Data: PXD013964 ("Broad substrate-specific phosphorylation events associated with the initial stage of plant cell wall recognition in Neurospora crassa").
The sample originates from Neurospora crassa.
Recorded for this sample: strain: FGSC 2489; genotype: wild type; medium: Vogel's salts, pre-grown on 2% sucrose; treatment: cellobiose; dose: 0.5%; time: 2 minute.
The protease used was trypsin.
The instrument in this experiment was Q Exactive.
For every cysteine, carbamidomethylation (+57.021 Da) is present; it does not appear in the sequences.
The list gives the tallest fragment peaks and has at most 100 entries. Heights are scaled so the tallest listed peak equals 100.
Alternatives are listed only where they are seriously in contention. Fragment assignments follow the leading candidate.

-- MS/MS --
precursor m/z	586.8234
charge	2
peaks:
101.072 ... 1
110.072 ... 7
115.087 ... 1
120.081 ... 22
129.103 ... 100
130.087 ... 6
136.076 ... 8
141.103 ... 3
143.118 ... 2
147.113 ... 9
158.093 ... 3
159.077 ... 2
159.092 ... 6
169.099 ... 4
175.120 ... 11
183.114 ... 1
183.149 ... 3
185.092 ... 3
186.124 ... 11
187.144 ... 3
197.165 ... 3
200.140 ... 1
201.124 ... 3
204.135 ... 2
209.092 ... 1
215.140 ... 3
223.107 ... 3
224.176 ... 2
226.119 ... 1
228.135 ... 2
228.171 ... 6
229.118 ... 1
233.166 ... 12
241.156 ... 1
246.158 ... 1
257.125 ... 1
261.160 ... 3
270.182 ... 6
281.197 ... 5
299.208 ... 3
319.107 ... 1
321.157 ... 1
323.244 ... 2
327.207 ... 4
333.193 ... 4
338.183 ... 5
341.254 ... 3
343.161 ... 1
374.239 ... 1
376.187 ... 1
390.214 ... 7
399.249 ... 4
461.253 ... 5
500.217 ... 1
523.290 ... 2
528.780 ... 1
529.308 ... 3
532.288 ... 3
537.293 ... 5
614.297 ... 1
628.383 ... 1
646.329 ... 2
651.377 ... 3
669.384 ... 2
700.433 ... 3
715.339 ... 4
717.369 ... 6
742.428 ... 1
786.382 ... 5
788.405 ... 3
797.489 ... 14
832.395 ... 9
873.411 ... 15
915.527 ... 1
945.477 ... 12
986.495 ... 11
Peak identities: 147.11 y1 +K | 333.19 y2 +W | 390.21 y3 +G | 461.25 y4 +A | 532.29 y5 +A | 646.33 y6 +N | 717.37 y7 +A | 832.40 y8 +D | 945.48 y9 +L | 537.29 y10²⁺ +K | 228.17 b2 +VK | 341.25 b3 +L | 129.10 y1-H2O | 130.09 y1-NH3 | 528.78 y10-NH3²⁺ | 323.24 b3-H2O | 257.13 int. ANA | 159.09 imm(W)
Potential peptides:
- VKLDANAAGWK: 0.99
PTMs: none; Elemental formula: C53H85N15O15; Theoretical neutral mass: 1171.6350 Da; Precursor mass error: -2.3 ppm; Matched intensity: 45%; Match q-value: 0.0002; Taxon: Neurospora crassa; Measured neutral mass: 1171.632 Da